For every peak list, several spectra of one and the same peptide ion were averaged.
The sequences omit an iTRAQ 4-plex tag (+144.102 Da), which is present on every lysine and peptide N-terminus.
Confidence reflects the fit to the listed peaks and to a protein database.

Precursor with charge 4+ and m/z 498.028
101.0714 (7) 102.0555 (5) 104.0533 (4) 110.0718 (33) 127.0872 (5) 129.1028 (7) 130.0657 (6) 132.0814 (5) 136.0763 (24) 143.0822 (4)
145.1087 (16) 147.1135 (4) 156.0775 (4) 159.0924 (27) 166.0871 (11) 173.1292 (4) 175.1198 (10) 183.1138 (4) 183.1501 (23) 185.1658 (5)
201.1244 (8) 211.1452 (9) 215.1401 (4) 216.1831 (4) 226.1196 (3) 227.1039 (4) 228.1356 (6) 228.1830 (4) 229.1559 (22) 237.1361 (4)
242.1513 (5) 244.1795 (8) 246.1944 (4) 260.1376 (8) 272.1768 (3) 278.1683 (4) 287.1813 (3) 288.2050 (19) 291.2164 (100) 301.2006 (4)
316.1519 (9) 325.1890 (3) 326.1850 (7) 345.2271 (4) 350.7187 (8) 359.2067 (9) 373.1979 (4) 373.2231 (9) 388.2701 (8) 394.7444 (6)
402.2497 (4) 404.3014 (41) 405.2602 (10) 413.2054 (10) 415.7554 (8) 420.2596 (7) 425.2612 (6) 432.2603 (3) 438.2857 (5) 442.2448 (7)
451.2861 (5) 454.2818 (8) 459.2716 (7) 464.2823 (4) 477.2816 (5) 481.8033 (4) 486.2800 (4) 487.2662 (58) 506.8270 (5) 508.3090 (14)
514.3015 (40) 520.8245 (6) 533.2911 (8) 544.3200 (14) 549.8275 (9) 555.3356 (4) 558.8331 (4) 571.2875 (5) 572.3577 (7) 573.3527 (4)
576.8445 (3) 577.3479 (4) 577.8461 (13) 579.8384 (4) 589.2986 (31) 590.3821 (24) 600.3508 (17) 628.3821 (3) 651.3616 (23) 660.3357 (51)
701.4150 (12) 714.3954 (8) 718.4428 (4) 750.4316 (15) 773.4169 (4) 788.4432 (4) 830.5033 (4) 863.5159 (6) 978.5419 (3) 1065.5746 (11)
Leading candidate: VENINPLSDIVHPELR (secure, 99%)
Modifications: only the fixed ones; Chemical formula: C85[13C]3H145N24[15N]O27; Explained intensity: 33%; Protein's organism: Plasmodium falciparum
Explained peaks: 175.1198 [y1], 288.2050 [y2], 514.3015 [y4], 651.3616 [y5], 326.1850 [y5^2], 750.4316 [y6], 863.5159 [y7], 432.2603 [y7^2], 978.5419 [y8], 1065.5746 [y9], 533.2911 [y9^2], 244.1795 [b1], 373.2231 [b2], 487.2662 [b3], 600.3508 [b4], 714.3954 [b5], 216.1831 [a1], 345.2271 [a2], 459.2716 [a3], 572.3577 [a4], 316.1519 [internal LSD], 325.1890 [internal INP], 413.2054 [internal PLSD], 102.0555 [imm(E)], 110.0718 [imm(H)], 145.1087 [cleaved tag], 573.3527 [a4+i]

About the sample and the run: The sample was obtained from Plasmodium falciparum. Note that fragmentation was by HCD.